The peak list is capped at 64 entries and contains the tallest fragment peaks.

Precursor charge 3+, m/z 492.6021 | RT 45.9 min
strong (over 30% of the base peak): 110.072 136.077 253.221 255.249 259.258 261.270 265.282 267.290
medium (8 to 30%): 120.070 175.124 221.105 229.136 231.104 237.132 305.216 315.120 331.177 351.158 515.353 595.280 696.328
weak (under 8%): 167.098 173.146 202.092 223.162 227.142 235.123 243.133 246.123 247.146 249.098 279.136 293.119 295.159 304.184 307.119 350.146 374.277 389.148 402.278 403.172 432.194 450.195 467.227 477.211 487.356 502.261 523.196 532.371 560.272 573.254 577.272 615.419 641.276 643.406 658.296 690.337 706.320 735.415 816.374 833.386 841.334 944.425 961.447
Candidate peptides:
1. [+304.2071]-PLQHTQYER	0.75
Precursor neutral mass: 1474.784 Da
Annotated peaks:
- 110.072: imm H
- 136.077: imm Y
- 450.195: y3-NH3
- 467.227: y3
- 487.356: a2
- 515.353: b2
- 577.272: y4-H2O
- 595.280: y4
- 643.406: b3
- 696.328: y5
- 833.386: y6
- 944.425: y7-NH3
- 961.447: y7

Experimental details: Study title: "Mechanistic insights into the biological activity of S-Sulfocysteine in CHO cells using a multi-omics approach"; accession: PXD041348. The sample was prepared from Cricetulus griseus. The digesting enzyme was trypsin. The instrument used was timsTOF Pro.